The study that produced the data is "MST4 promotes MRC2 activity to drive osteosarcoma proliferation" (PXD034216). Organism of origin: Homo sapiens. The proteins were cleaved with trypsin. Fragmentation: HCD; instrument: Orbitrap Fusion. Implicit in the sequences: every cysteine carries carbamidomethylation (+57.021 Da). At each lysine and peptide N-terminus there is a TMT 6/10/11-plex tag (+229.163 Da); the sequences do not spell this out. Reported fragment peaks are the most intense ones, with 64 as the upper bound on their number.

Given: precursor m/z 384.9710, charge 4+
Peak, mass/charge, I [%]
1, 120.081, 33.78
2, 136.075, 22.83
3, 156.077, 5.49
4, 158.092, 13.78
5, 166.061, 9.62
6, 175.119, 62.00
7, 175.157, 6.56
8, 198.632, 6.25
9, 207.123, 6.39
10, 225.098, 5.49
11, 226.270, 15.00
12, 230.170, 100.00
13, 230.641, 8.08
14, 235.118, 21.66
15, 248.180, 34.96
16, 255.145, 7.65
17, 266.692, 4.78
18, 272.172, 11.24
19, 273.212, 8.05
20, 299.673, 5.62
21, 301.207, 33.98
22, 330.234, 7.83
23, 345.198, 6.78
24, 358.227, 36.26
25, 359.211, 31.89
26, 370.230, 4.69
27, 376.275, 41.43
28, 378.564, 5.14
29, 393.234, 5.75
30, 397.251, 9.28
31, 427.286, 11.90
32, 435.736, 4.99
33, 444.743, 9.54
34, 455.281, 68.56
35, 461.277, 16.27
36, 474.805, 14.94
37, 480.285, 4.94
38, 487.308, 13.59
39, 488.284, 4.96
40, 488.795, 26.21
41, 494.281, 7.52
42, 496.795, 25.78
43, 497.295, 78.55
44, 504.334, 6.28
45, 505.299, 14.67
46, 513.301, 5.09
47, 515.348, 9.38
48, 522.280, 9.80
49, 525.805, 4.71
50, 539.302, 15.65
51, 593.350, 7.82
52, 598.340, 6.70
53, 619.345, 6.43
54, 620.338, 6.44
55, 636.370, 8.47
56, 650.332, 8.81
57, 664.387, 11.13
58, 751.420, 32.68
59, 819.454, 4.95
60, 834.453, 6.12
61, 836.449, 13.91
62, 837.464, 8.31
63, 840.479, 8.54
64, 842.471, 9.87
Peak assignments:
y1 +R: 175.119
y2 +P: 272.172
y5 +HAL: 593.350
y6 +A: 664.387
y7 +S: 751.420
y8^2 +H: 444.743
b1 +A: 301.207
b3 +PG: 455.281
y1-17: 158.092
y2-17: 255.145
y8-18^2: 435.736
a1: 273.212
a3: 427.286
whole tag: 230.170
Call: APGPPHSAHALPR (firm, 99%)
Modified residues: only the fixed ones
Chemical formula: C66[13C]4H110N21[15N]O17
Intensity explained: 36%
Bonds covered: 8 of 12
Measured neutral mass: 1535.855 Da
Order not shown by the fragments: P2-G3, H9-L11